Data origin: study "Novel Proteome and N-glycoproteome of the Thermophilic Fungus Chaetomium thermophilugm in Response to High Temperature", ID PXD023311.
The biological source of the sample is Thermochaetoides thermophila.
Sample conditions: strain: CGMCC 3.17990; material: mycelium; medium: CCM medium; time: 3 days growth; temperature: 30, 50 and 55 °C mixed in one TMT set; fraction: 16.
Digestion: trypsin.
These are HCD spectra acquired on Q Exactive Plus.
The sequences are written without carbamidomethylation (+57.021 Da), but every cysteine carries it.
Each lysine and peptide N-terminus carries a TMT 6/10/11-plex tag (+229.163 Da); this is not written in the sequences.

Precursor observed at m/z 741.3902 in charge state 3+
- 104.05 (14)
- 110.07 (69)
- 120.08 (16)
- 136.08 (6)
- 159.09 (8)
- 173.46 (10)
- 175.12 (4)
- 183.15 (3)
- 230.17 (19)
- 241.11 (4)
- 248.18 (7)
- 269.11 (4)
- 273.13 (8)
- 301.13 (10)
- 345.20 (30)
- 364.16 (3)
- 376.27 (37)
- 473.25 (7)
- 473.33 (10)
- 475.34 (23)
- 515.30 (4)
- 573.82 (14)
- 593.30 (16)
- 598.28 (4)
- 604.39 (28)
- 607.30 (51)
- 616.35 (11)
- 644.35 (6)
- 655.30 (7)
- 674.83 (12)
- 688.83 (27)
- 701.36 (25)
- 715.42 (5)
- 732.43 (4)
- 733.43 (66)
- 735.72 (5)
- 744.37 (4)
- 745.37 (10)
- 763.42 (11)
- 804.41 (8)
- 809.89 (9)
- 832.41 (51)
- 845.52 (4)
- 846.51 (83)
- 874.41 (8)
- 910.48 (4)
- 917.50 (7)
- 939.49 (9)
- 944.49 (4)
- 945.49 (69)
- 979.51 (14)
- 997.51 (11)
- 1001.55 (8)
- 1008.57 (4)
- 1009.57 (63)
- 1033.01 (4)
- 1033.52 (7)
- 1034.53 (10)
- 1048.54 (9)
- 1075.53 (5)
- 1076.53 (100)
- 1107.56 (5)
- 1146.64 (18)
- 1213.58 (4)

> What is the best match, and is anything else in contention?
N(deam)GIEGMLMHYIEEVK
Posterior probability: 0.99
Other contenders: none in contention

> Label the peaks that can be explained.
376.27 -> y1 +K | 475.34 -> y2 +V | 604.39 -> y3 +E | 733.43 -> y4 +E | 846.51 -> y5 +I | 1009.57 -> y6 +Y | 1146.64 -> y7 +H | 573.82 -> y7^2 | 939.49 -> y14^2 | 345.20 -> b1 +N(deam) | 515.30 -> b3 +GI | 644.35 -> b4 +E | 701.36 -> b5 +G | 832.41 -> b6 +M | 945.49 -> b7 +L | 1076.53 -> b8 +M | 607.30 -> b9^2 +H | 688.83 -> b10^2 +Y | 745.37 -> b11^2 +I | 809.89 -> b12^2 +E | 874.41 -> b13^2 +E | 715.42 -> y4-H2O | 616.35 -> a4 | 804.41 -> a6 | 917.50 -> a7 | 1048.54 -> a8 | 735.72 -> p-NH3^3 | 241.11 -> int. MH-CO | 269.11 -> int. MH | 273.13 -> int. HY-CO | 301.13 -> int. HY | 104.05 -> immonium M | 110.07 -> immonium H | 136.08 -> immonium Y | 230.17 -> intact tag